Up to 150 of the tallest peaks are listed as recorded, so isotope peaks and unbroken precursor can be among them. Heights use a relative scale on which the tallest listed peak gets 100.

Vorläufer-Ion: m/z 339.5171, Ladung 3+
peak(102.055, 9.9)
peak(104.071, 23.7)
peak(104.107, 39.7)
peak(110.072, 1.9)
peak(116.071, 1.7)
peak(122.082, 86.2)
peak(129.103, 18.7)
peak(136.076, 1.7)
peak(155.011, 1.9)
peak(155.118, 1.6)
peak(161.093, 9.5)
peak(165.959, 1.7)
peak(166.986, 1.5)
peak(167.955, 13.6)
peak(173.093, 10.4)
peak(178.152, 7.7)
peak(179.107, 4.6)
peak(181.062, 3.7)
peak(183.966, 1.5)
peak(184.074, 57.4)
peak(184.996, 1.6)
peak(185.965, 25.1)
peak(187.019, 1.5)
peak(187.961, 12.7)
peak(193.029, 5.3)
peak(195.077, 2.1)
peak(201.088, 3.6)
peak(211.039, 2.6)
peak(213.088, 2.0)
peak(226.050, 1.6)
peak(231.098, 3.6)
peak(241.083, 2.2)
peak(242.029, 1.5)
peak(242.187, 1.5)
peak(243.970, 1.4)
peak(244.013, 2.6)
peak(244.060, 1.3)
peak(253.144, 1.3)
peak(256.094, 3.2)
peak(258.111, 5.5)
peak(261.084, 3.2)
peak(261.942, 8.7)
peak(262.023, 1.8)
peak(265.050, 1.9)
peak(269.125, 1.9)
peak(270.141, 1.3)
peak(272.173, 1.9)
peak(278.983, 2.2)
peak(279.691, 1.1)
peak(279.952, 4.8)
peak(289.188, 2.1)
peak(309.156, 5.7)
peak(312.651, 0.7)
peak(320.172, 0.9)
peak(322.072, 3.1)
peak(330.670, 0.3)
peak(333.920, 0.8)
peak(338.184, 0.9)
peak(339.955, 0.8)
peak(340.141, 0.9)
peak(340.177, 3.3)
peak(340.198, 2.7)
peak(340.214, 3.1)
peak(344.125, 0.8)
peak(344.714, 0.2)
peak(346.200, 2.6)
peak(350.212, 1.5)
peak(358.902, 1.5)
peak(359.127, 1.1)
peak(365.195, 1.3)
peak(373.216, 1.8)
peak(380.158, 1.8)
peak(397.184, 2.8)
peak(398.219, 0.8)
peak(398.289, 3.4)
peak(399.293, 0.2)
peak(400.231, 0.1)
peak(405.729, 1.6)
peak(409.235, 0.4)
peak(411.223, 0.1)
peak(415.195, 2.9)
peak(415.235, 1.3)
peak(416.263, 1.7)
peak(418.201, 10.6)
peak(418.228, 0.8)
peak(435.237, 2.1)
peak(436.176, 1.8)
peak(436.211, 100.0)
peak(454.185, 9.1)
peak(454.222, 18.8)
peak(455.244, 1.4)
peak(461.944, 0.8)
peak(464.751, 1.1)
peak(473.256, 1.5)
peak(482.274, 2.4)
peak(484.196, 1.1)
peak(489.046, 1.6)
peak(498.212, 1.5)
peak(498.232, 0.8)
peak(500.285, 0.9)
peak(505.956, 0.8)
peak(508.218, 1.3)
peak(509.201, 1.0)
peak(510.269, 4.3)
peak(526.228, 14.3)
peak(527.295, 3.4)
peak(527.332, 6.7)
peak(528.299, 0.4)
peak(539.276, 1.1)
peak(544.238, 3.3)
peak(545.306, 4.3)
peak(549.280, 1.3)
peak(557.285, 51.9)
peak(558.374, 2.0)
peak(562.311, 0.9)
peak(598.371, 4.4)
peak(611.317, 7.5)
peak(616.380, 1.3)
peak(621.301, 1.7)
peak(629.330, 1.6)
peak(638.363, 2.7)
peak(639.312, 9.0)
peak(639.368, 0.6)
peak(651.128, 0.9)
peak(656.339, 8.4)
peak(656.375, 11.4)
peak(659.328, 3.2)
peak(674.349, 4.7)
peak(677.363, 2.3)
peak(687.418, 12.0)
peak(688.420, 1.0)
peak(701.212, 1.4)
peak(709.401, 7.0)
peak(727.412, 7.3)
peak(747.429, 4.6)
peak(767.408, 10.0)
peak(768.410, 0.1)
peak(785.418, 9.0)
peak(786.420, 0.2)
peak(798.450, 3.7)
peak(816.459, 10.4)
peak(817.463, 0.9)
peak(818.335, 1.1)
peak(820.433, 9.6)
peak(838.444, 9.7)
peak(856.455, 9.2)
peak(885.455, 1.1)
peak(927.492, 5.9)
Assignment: EERIKEAAA
Estimated confidence: 75%
Other contenders: AEEERLKAA, probability 15%
Precursor neutral mass: 1015.529 Da
Annotated peaks under the best match: a1+ at 102.055; y2+ at 161.093; a2+ at 231.098; b2-H2O+ at 241.083; b3-H2O+ at 397.184; b3+ at 415.195; b8-H2O++ at 455.244; b4-H2O+ at 510.269; b5-H2O+ at 638.363; b5-H2O+ 13C at 639.368; b5+ at 656.375; b6-H2O+ at 767.408; b6-H2O+ 13C at 768.410; b6+ at 785.418; b6+ 13C at 786.420; b7-H2O+ at 838.444; b7+ at 856.455; b8+ at 927.492

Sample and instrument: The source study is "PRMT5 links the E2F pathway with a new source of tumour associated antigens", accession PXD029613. Sample species: Homo sapiens. The peptides under study were measured in the absence of a protease digestion step. Data acquired on Orbitrap Fusion Lumos.